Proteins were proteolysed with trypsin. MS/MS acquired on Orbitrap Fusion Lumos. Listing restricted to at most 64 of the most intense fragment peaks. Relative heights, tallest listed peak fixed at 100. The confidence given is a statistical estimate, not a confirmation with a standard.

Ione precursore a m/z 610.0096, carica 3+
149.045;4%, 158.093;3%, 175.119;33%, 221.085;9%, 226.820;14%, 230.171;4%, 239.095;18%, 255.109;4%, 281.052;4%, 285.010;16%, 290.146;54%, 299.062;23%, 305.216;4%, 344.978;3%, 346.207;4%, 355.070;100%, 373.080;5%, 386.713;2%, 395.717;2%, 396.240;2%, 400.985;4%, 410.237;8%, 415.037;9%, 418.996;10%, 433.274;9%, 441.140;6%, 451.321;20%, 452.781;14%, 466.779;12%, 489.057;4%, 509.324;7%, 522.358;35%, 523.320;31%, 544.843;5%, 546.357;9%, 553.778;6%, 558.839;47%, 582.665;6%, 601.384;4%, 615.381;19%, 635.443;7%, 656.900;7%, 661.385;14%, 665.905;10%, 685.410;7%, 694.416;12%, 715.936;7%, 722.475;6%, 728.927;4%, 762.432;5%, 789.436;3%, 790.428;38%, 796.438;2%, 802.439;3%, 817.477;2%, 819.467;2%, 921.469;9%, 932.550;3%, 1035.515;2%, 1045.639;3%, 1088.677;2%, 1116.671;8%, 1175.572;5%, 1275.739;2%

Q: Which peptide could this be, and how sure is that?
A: {"[TMTpro]-QIDEMNASIAK[TMTpro]": "confident"}

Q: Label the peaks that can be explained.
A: {"305.216": "tag ion", "433.274": "b(1)", "451.321": "y(1)", "522.358": "y(2)", "546.357": "b(2)", "635.443": "y(3)", "661.385": "b(3)", "722.475": "y(4)", "762.432": "a(4)", "790.428": "b(4)", "921.469": "b(5)", "1035.515": "b(6)", "1175.572": "b(8)-18"}